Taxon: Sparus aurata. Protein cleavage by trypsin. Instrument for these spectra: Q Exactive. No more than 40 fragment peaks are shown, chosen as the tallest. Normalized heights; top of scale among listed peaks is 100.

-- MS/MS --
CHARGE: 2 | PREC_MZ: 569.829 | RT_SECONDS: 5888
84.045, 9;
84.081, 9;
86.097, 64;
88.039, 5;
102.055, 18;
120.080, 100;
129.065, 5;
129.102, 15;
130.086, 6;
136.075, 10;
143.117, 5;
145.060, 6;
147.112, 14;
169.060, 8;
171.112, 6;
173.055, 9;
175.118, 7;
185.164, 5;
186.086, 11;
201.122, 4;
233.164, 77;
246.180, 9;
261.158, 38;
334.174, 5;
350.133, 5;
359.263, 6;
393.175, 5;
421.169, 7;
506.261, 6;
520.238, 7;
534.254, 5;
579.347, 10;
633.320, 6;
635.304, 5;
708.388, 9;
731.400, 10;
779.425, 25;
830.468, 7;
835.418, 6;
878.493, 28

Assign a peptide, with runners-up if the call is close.
FLVAEGYIVK
Probability: 99%
Other contenders: none

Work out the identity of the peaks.
120.080 immonium F
233.164 a2
86.097 immonium L/I
261.158 b2
878.493 y8
779.425 y7
102.055 immonium E
129.102 y1-H2O
147.112 y1
579.347 y5
136.075 immonium Y
84.081 immonium K-NH3
84.045 immonium E-H2O
708.388 y6
246.180 y2
421.169 internal AEGY
171.112 internal VA
359.263 y3
130.086 y1-NH3
143.117 internal VA-CO
334.174 internal GYI
350.133 internal EGY